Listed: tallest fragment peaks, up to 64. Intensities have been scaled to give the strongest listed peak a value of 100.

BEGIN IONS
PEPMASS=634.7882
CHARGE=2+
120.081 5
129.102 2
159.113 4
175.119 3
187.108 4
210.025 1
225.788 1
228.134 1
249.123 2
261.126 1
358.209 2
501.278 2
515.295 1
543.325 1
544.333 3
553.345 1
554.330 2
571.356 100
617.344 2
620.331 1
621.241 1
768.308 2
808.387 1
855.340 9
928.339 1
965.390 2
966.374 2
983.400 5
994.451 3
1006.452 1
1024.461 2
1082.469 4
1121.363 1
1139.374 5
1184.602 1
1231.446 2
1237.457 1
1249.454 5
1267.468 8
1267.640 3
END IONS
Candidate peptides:
  SVVQSFNRGDC(cam), probability 0.99
PTMs: carbamidomethylation on C11
Elemental formula: C51H81N17O19S
Precursor mass error: +0.2 ppm
Matched intensity: 19%
Bonds covered: 5 of 10
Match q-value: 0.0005
Neutral mass: 1267.562 Da
Stretches of unproven order: S1-V2, N7-C11
Ion assignments:
Imm-F: 120.081
a2: 159.113
b2: 187.108
y5: 621.241
y6: 768.308
y7: 855.340
y8-H2O: 965.390
y8-NH3: 966.374
y8: 983.400
y9: 1082.469

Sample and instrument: The biological material was derived from Mus musculus. Experimental condition: material: testis; genotype: wild type; time: adult; extract: immunoprecipitate. The peptides result from digestion with trypsin. Acquisition was done on Q Exactive. The software merged each recognised isotope cluster into one peak at charge 1.